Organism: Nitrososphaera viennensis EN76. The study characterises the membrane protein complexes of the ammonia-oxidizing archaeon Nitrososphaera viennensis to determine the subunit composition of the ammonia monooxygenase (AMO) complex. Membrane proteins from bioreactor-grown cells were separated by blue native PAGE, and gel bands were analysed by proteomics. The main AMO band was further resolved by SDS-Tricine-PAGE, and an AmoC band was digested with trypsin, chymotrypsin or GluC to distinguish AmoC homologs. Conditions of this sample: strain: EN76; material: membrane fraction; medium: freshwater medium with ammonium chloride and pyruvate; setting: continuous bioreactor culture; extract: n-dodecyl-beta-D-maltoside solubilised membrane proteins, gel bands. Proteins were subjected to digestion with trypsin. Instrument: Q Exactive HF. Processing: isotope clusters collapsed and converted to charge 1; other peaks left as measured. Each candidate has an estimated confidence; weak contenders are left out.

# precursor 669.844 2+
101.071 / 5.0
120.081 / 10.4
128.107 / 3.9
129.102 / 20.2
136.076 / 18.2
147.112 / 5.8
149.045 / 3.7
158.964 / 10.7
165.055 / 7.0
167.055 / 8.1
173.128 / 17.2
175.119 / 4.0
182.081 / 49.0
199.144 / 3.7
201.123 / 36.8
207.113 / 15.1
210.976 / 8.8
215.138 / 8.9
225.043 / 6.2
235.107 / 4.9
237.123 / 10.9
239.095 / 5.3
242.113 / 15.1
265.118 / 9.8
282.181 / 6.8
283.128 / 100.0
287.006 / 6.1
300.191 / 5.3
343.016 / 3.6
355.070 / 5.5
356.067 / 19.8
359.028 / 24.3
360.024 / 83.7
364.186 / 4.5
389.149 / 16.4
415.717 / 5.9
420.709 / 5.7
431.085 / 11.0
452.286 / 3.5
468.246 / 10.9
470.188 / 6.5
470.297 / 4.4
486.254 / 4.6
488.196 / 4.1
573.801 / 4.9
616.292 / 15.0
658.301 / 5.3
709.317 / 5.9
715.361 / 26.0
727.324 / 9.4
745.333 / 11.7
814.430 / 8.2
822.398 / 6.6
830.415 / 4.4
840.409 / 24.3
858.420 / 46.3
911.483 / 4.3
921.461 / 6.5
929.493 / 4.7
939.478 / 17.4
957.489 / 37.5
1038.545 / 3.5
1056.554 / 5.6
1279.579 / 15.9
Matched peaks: imm(Y) 136.076; int SI-CO 173.128; y1+ 182.081; int VV 199.144; int SI 201.123; a2+ 215.138; y2-H2O+ 265.118; int SIV-H2O 282.181; y2+ 283.128; int SIV 300.191; y3-H2O+ 364.186; b8-H2O++ 420.709; b4-H2O+ 468.246; b4+ 486.254; b6+ 658.301; b7-H2O+ 727.324; b7+ 745.333; b8-H2O+ 840.409; b8+ 858.420; a9+ 929.493; b9-H2O+ 939.478; b9+ 957.489; b10-H2O+ 1038.545; b10+ 1056.554
Sequences that fit:
1) ELKDGDSIVVTY, secure, 99%
PTMs: none | Theoretical neutral mass: 1337.6715 Da | Explained intensity: 51% | Cleavages seen: 7 of 11 | Protein's organism: Nitrososphaera viennensis | Termini: one end was not made by the enzyme | Order not shown by the fragments: E1-D4, G5-D6